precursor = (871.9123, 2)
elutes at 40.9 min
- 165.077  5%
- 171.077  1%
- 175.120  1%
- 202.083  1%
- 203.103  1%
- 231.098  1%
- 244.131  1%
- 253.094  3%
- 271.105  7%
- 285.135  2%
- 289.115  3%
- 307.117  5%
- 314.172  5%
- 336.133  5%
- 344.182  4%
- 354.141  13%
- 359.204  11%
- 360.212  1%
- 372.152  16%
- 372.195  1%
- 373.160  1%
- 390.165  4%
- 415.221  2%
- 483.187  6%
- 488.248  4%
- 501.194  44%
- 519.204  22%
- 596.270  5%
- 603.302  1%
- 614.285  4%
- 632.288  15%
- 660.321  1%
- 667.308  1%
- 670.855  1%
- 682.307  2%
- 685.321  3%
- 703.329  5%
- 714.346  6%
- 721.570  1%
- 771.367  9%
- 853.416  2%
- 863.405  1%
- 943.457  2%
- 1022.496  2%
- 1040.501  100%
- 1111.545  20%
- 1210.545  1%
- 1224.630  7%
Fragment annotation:
| m/z | ion |
|---|---|
| 175.120 | y1 |
| 359.204 | y3 |
| 488.248 | y4 |
| 714.346 | y6 |
| 771.367 | y7 |
| 943.457 | y9 |
| 1040.501 | y10 |
| 1111.545 | y11 |
| 1224.630 | y12 |
| 202.083 | b2 |
| 289.115 | b3 |
| 390.165 | b4 |
| 519.204 | b5 |
| 632.288 | b6 |
| 703.329 | b7 |
| 1022.496 | y10-H2O |
| 271.105 | b3-H2O |
| 372.152 | b4-H2O |
| 501.194 | b5-H2O |
| 614.285 | b6-H2O |
| 685.321 | b7-H2O |
| 853.416 | b9-H2O |
| 863.405 | parent-NH3 2+ |
| 203.103 | int. TE-CO |
| 231.098 | int. TE |
| 314.172 | int. ELA |
| 344.182 | int. TEL |
| 415.221 | int. TELA |
Leading candidate: (+43.01)-GTSTELAPATGPEEPSR, probability 0.99
Modified residues: carbamylation on the N-terminus
Precursor error: -1.0 ppm
Share of listed intensity explained: 84%
Bond coverage: 12 of 16
Taxon: Homo sapiens
Order taken from the database: G1-T2, A9-T10, P12-E13, P15-S16

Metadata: Sample organism: Homo sapiens. The study identifies SUMO-2 target proteins whose SUMOylation changes under replication stress in human cells. U2OS cells expressing His10-SUMO-2 were treated with hydroxyurea for 0, 2 or 24 hours, with parental U2OS cells as purification control, in five biological replicates; a site-specific approach mapped SUMO-2 acceptor lysines. The proteins underwent trypsin digestion. The fragmentation method was HCD.